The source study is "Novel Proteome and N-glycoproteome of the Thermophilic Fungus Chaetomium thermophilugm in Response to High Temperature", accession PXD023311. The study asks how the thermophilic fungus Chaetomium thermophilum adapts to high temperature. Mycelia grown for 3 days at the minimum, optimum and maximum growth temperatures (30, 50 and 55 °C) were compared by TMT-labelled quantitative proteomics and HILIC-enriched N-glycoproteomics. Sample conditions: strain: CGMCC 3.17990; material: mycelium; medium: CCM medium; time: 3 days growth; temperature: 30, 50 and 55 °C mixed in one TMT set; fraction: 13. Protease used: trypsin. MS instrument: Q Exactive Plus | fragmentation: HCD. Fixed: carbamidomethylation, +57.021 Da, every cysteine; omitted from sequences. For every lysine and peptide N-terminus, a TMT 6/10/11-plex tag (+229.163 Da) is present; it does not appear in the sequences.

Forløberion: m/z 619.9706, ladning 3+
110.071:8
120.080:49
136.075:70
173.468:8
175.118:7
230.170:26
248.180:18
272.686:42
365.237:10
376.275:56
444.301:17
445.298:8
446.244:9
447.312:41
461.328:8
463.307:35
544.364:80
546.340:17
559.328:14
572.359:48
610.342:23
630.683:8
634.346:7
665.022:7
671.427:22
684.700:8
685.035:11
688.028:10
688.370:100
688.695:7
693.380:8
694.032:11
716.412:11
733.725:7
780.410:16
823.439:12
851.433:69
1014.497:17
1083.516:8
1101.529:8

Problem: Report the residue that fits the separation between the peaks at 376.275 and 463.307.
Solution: The residue mass of serine (S) is 87.032, which matches the gap of 87.032.

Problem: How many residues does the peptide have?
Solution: It contains 11 residues.

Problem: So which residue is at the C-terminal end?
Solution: Lysine, written K.

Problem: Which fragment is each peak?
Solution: 376.275 -> y1; 463.307 -> y2; 610.342 -> y3; 446.244 -> b2; 559.328 -> b3; 688.370 -> b4; 851.433 -> b5; 1014.497 -> b6; 1101.529 -> b7; 445.298 -> y2-H2O; 546.340 -> y3-CH4SO; 693.380 -> y4-CH4SO; 780.410 -> y5-CH4SO; 1083.516 -> b7-H2O; 823.439 -> a5; 136.075 -> imm. Y; 230.170 -> intact tag

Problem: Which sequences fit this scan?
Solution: SELEYYSM[+15.9949]M[+15.9949]SK
Estimated probability: 99%
Other possibilities: n/a